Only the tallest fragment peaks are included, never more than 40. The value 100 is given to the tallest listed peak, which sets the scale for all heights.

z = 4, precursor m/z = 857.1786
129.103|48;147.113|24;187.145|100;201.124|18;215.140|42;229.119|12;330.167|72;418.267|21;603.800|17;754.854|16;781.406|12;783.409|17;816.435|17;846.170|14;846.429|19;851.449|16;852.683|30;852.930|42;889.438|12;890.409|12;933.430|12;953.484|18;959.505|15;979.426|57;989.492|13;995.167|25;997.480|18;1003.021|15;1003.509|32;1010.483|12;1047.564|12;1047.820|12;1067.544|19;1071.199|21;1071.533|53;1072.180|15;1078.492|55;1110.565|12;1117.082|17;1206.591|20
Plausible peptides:
1. TLDISAVSNAQAIADEVEKILKVSEDDDTAVK with a potassium ion in place of a proton (+37.956 Da) (unlocalised) | 40%
Measured neutral mass: 3424.685 Da
Assigned peaks: 129.103 (y(1)-H2O); 147.113 (y(1)); 187.145 (a(2)); 201.124 (y(4)-NH3++); 215.140 (b(2)); 229.119 (int(LD)); 330.167 (b(3)); 418.267 (y(4)); 603.800 (y(11)++); 783.409 (b(22)+++); 816.435 (b(23)+++); 852.683 (parent-H2O++++); 852.930 (parent-NH3++++); 959.505 (y(17)++); 979.426 (y(9)); 995.167 (y(28)+++); 997.480 (b(19)++); 1071.199 (y(30)+++); 1071.533 (y(30)+++ 13C); 1078.492 (y(10)); 1110.565 (b(21)++); 1206.591 (y(11))

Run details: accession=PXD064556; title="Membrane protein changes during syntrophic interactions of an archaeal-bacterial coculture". The study covers Nitratidesulfovibrio vulgaris str. Hildenborough and Methanococcus maripaludis S2. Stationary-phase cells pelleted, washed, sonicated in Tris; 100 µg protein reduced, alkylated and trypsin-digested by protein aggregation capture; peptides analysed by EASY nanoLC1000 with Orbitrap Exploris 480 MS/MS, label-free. Experimental condition: treatment: monoculture; material: whole cells; medium: CCMA medium, anaerobic, 37 °C; time: stationary phase. Digested with trypsin. MS instrument: Orbitrap Exploris 480 | fragmentation: HCD.